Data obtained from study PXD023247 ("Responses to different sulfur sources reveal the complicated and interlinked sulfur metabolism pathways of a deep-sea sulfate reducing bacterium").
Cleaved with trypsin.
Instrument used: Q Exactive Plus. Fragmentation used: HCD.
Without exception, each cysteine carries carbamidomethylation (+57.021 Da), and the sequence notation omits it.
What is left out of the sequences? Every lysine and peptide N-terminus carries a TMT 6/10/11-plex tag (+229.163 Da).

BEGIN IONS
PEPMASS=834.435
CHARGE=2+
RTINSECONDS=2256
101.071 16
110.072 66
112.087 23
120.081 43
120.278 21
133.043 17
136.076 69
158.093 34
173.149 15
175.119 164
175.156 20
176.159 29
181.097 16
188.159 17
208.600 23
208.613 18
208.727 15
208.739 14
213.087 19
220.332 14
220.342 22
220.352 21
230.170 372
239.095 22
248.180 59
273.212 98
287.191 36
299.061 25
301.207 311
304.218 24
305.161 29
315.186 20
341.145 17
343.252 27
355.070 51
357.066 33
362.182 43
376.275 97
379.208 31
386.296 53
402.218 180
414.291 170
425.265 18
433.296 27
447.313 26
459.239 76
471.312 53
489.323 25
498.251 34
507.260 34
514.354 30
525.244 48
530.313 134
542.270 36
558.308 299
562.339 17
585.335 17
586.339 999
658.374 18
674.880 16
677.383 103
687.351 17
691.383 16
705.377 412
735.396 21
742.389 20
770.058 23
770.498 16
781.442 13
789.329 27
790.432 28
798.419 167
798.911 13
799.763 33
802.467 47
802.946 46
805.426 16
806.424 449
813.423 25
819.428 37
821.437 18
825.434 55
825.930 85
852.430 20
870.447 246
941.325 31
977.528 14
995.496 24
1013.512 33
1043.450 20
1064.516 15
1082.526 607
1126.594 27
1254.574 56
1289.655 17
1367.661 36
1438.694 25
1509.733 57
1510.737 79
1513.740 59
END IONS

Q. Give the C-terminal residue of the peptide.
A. That is arginine (R).

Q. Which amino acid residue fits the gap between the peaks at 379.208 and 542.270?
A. Subtraction gives 163.062, which matches the residue mass of tyrosine (Y) (163.063).

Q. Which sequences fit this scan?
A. AIGDPDQSIYGFR, probability 99%

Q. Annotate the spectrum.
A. {"101.071": "Imm-Q", "112.087": "Imm-R-NH3", "120.081": "Imm-F", "136.076": "Imm-Y", "158.093": "y1-NH3", "175.119": "y1", "213.087": "internal-DP", "230.170": "cleaved tag", "273.212": "a1", "301.207": "b1", "305.161": "y2-NH3", "341.145": "internal-PDQ", "362.182": "y3-NH3", "379.208": "y3", "386.296": "a2", "414.291": "b2", "471.312": "b3", "525.244": "y4-NH3", "542.270": "y4", "586.339": "b4", "742.389": "y6", "798.419": "b6", "825.434": "p-H2O^2", "825.930": "p-H2O^2 13C", "852.430": "y7-H2O", "870.447": "y7", "995.496": "b8-H2O", "1013.512": "b8", "1064.516": "y9-H2O", "1082.526": "y9", "1126.594": "b9", "1254.574": "y11", "1289.655": "b10", "1367.661": "y12"}

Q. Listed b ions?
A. b1, b2, b3, b4, b6, b8, b9 and b10.

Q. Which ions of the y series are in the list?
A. y1, y3, y4, y6, y7, y9, y11 and y12.

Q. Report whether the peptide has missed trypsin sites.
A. No, none.

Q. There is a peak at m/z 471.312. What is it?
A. The signal at m/z 471.312 corresponds to b3, namely the first 3 residues (AIG), charge 1+.